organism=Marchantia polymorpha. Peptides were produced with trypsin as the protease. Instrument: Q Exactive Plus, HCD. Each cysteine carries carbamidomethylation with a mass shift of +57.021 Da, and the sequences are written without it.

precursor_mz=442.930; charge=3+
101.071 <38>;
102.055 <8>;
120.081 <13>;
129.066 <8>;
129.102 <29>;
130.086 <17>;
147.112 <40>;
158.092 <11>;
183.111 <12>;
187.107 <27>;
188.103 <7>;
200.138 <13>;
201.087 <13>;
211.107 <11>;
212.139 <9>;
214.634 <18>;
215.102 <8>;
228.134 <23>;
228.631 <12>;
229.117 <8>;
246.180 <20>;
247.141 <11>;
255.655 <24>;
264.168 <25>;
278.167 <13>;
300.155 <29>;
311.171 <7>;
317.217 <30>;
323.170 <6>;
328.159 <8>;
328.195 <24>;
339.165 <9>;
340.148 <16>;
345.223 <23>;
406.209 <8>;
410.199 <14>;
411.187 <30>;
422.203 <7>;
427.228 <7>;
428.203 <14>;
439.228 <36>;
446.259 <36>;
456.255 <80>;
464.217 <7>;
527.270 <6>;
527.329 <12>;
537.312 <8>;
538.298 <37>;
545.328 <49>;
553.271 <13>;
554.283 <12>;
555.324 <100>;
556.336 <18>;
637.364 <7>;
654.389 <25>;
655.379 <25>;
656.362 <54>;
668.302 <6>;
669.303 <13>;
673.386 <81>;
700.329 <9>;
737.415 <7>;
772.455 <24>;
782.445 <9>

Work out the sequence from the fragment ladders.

In neutral form, the 3+ precursor at m/z 442.930 has a mass of 1325.768 Da.

y series | from C-terminus | start H2O + H+ (19.018):
y1 147.112: +128.094 = K
y2 246.180: +99.068 = V
y3 317.217: +71.037 = A
y4 446.259: +129.042 = E
y5 545.328: +99.069 = V
y6 673.386: +128.058 = Q
y7 772.455: +99.069 = V
Subtract the last y ion from the whole peptide (MH+): 554.32 = residues left unassigned

b fragments, read from the N-terminus, starting with one proton (1.007):
b2 200.138: +199.131 = tentatively A + K, order unknown
b3 328.195: +128.057 = Q
b4 456.255: +128.060 = Q
b5 555.324: +99.069 = V
b6 654.389: +99.065 = V
b7 782.445: +128.056 = Q

So far the sequence reads <gap 199.131>QQVVQVEAVK, with masses in place of the unread parts.

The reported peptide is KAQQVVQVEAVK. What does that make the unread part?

Gap 199.131 -> KA (199.132)
Whole peptide: calculated 1325.767 Da, measured 1325.768.

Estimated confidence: 0.99
Identified fragments:
555.32  b5
673.39  y6
456.26  b4
656.36  y6-NH3
545.33  y5
147.11  y1
101.07  imm Q
538.30  b5-NH3
446.26  y4
439.23  b4-NH3
317.22  y3
300.16  int. VEA
129.10  y1-H2O
655.38  y6-H2O
654.39  b6
772.46  y7
328.20  b3
228.13  int. QV
246.18  y2
130.09  y1-NH3
278.17  b5(2+)
200.14  b2
201.09  int. EA
228.63  b4(2+)
527.33  a5
183.11  b2-NH3
211.11  int. VE-H2O
782.45  b7
102.06  imm E
537.31  b5-H2O
229.12  int. VE
328.16  int. AQQ
637.36  b6-NH3
311.17  b3-NH3
427.23  int. AQQV